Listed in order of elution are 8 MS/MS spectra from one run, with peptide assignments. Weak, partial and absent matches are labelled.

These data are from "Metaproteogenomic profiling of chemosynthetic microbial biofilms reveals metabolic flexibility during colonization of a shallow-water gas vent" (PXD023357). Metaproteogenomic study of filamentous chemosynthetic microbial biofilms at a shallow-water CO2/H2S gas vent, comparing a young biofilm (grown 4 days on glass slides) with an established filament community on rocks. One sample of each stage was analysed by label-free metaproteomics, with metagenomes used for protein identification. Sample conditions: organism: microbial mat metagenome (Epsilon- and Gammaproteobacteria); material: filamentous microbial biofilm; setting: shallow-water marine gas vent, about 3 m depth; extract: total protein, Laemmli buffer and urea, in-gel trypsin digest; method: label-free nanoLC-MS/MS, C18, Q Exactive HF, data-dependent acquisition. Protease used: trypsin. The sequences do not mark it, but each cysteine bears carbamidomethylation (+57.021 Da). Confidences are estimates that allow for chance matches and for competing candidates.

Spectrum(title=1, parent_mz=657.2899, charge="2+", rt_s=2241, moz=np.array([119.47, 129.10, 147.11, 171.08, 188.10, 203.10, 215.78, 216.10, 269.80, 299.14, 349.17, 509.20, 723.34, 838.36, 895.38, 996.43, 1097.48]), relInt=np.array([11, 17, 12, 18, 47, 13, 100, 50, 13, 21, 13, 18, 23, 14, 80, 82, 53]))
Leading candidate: NTTTGDTLCSDK with an M+1 precursor
How sure: almost certain
Ion assignments: 147.11: y1, 349.17: y3, 509.20: y4, 723.34: y6, 838.36: y7, 895.38: y8, 996.43: y9, 1097.48: y10, 216.10: b2, 129.10: y1-H2O, 299.14: b3-H2O, 188.10: a2, 203.10: internal TT

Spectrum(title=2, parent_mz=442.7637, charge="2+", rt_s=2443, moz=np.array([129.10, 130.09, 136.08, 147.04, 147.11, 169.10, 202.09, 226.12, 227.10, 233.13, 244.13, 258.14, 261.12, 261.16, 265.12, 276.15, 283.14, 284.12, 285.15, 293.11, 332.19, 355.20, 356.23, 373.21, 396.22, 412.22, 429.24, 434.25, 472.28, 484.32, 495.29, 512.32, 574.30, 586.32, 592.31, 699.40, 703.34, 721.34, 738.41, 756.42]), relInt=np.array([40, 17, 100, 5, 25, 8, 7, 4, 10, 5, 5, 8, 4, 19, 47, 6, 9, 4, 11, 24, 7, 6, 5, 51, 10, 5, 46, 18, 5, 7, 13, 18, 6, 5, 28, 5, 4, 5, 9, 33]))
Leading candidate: KGLNVPEK
How sure: almost certain
Ion assignments: 147.11: y1, 276.15: y2, 373.21: y3, 472.28: y4, 586.32: y5, 699.40: y6, 756.42: y7, 512.32: b5, 738.41: b7, 129.10: y1-H2O, 130.09: y1-NH3, 258.14: y2-H2O, 355.20: y3-H2O, 169.10: b2-NH3, 396.22: b4-NH3, 495.29: b5-NH3, 484.32: a5, 434.25: prec-NH3^2+, 285.15: internal GLN

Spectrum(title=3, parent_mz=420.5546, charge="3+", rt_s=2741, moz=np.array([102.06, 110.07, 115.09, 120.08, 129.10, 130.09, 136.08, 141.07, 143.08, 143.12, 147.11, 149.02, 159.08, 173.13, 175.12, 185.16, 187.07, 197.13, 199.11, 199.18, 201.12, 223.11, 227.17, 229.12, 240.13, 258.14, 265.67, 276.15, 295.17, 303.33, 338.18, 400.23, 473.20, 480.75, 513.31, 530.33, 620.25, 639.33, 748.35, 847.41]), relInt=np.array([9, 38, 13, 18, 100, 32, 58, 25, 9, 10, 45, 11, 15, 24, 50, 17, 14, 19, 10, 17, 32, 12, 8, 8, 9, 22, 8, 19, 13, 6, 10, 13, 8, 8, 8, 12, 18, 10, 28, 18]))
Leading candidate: unassigned

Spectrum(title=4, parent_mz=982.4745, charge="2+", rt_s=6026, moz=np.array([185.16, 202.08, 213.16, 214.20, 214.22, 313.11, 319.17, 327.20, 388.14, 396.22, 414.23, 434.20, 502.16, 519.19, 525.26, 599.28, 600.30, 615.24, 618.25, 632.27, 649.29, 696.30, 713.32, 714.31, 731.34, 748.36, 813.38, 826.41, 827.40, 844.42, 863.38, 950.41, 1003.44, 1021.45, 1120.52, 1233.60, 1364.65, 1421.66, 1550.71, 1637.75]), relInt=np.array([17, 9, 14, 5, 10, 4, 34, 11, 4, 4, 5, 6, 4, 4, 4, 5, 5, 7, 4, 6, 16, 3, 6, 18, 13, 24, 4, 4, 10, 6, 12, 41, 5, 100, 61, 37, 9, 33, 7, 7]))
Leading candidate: VIAS(fo)QGM(ox)LVASDVSQDGSR
How sure: highly likely
Ion assignments: 319.17: y3, 434.20: y4, 649.29: y6, 748.36: y7, 863.38: y8, 950.41: y9, 1021.45: y10, 1120.52: y11, 1233.60: y12, 213.16: b2, 731.34: b7, 844.42: b8, 632.27: y6-NH3, 1003.44: y10-H2O, 713.32: b7-H2O, 714.31: b7-NH3, 826.41: b8-H2O, 827.40: b8-NH3, 185.16: a2, 388.14: internal SQDG

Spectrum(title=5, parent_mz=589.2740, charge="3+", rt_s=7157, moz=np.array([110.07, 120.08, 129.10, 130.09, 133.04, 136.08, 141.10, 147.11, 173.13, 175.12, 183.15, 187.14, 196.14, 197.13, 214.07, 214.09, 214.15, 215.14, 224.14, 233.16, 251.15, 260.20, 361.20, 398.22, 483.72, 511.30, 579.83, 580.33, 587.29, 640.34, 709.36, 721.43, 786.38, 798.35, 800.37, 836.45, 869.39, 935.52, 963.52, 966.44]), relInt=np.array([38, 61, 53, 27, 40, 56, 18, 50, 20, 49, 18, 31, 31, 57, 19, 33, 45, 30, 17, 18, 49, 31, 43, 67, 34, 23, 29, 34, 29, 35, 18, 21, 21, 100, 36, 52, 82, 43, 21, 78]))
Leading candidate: IHFLECPAN(-nh3)GGPEWR
How sure: more likely than not
Ion assignments: 175.12: y1, 361.20: y2, 587.29: y4, 798.35: y7, 869.39: y8, 966.44: y9, 483.72: y9^2+, 251.15: b2, 398.22: b3, 511.30: b4, 640.34: b5, 800.37: b6, 110.07: imm H, 120.08: imm F, 133.04: imm C(cam)

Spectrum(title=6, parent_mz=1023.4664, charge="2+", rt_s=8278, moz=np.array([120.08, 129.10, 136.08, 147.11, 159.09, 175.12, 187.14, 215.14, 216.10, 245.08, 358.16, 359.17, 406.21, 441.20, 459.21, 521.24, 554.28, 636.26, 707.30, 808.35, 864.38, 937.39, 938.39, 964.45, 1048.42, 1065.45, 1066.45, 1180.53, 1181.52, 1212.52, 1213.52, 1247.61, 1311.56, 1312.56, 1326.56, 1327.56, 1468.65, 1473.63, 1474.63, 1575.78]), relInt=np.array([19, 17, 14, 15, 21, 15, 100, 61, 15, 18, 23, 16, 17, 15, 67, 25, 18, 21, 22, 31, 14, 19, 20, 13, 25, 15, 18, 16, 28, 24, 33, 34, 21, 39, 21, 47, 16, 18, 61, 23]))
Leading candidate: SLEEIFNFQETADDCVK with an M+1 precursor
How sure: almost certain
Ion assignments: 147.11: y1, 406.21: y3, 521.24: y4, 636.26: y5, 707.30: y6, 808.35: y7, 937.39: y8, 1065.45: y9, 1212.52: y10, 1326.56: y11, 1473.63: y12, 459.21: b4, 129.10: y1-H2O, 1048.42: y9-NH3, 441.20: b4-H2O, 554.28: b5-H2O, 120.08: imm F, 938.39: y8 13C, 1066.45: y9 13C, 1213.52: y10 13C, 1327.56: y11 13C, 1474.63: y12 13C

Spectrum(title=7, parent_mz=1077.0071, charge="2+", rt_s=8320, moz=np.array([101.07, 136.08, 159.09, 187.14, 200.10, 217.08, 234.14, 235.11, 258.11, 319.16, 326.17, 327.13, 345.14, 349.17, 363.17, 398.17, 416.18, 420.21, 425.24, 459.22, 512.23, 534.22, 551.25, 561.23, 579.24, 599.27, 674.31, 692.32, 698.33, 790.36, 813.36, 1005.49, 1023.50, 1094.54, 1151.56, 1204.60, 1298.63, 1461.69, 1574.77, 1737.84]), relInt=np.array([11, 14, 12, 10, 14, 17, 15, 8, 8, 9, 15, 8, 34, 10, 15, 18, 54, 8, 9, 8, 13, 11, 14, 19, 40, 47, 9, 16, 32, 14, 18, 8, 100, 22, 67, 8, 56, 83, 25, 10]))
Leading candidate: unidentified

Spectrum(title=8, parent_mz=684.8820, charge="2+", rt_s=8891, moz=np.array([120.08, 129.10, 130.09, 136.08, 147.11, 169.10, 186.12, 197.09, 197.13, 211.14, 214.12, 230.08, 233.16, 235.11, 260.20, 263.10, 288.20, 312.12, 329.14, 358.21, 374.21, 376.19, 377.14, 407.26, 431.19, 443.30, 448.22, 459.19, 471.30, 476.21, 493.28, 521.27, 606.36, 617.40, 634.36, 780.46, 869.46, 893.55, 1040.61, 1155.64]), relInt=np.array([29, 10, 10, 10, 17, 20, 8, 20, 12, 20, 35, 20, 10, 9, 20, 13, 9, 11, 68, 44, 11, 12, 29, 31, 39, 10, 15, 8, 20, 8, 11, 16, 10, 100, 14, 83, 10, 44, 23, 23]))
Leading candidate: VNDFIYPLFIK
How sure: almost certain
Ion assignments: 147.11: y1, 260.20: y2, 407.26: y3, 617.40: y5, 780.46: y6, 893.55: y7, 1040.61: y8, 1155.64: y9, 214.12: b2, 329.14: b3, 476.21: b4, 129.10: y1-H2O, 130.09: y1-NH3, 197.09: b2-NH3, 312.12: b3-NH3, 459.19: b4-NH3, 186.12: a2, 448.22: a4, 211.14: internal PL, 230.08: internal ND, 235.11: internal DF-CO, 263.10: internal DF, 358.21: internal PLF, 374.21: internal IYP, 376.19: internal DFI, 377.14: internal NDF, 471.30: internal PLFI, 521.27: internal FIYP, 120.08: imm F, 136.08: imm Y